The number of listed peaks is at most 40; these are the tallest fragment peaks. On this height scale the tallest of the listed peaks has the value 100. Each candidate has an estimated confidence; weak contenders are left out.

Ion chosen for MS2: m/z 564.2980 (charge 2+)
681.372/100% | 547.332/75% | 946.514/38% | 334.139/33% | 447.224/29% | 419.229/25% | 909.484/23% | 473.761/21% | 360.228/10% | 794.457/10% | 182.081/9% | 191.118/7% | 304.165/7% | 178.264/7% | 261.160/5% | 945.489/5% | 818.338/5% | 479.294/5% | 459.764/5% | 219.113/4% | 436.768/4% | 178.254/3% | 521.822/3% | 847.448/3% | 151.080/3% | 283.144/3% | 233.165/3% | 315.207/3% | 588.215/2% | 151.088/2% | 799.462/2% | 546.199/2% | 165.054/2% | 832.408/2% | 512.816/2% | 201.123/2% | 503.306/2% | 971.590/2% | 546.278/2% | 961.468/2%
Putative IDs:
  AFDIPRFVY	99%
Backbone bonds with an ion: 5 of 8 | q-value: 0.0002 | Protein match: DNA polymerase epsilon subunit 2 (POLE2, P56282) | Residues: 91-99 | Precursor neutral mass: 1126.581 Da | Residues whose order the peaks leave open: A1-F2, P5-F7
Fragment assignments: 182.08 is y(1); 191.12 is a(2); 219.11 is b(2); 334.14 is b(3); 419.23 is a(4); 447.22 is b(4); 473.76 is b(8)++; 681.37 is y(5); 794.46 is y(6); 847.45 is b(7); 909.48 is y(7); 946.51 is b(8)

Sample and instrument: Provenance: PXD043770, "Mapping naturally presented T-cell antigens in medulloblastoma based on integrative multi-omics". Origin (species): Homo sapiens. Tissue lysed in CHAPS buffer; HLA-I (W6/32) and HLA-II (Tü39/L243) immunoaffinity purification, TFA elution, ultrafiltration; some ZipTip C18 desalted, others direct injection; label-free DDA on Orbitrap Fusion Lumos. Experimental condition: material: brain tumor tissue; clinical group: medulloblastoma; extract: HLA class I immunoprecipitation (W6/32). No protease was added before measurement. These are CID spectra acquired on Orbitrap Fusion Lumos.